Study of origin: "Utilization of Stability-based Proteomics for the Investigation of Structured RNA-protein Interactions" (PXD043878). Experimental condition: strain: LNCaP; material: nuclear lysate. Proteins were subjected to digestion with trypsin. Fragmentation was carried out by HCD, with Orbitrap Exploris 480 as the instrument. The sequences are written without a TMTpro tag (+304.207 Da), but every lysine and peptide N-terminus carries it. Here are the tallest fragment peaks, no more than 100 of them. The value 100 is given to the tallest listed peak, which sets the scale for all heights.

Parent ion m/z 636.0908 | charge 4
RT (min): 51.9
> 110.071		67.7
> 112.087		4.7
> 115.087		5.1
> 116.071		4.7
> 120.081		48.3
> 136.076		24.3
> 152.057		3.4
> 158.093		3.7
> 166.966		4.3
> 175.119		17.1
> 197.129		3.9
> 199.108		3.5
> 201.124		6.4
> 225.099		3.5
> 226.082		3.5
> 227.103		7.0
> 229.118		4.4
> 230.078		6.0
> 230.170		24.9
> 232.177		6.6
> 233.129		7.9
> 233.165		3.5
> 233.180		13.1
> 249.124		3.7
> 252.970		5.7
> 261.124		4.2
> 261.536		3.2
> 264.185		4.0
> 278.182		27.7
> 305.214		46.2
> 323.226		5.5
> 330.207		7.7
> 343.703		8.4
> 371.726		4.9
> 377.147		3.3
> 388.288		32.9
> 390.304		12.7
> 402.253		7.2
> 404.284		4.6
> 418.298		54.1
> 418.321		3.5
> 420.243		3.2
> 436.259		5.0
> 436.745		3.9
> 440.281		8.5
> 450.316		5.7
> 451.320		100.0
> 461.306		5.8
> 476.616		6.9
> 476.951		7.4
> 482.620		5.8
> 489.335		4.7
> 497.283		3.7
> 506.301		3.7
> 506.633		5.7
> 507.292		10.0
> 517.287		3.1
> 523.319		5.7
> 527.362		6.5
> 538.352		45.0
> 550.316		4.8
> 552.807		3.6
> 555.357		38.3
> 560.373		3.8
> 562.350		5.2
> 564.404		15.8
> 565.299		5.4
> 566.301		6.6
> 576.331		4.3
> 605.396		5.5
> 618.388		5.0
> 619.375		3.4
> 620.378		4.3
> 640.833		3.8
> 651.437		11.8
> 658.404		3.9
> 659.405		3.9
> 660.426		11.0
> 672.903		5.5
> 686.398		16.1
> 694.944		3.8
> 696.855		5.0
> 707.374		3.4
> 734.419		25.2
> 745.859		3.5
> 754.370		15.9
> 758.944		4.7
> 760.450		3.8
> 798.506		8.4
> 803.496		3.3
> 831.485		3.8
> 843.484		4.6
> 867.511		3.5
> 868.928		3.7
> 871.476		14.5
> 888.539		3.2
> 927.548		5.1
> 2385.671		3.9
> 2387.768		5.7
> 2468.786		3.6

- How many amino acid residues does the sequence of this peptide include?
  The peptide is 16 residues long.

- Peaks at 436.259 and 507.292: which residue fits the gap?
  It works out to 71.033, which fits alanine (A) (residue mass 71.037).

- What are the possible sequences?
  MALNHPYFNDLDNQIK - very high

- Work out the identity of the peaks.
  - 110.071: immonium H
- 120.081: immonium F
- 136.076: immonium Y
- 305.214: cleaved tag
- 377.147: internal FND
- 436.259: b1
- 451.320: y1
- 507.292: b2
- 564.404: y2
- 566.301: b7^2
- 620.378: b3
- 696.855: b9^2
- 734.419: b4
- 745.859: b10-17^2
- 754.370: b10^2
- 843.484: a5
- 871.476: b5

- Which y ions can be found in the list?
  y1 and y2.

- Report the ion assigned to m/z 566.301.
  The ion observed at m/z 566.301 is b7^2. It represents the first 7 residues (MALNHPY), charge 2+.

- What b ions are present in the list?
  b1, b2, b3, b4, b5, b7, b9 and b10.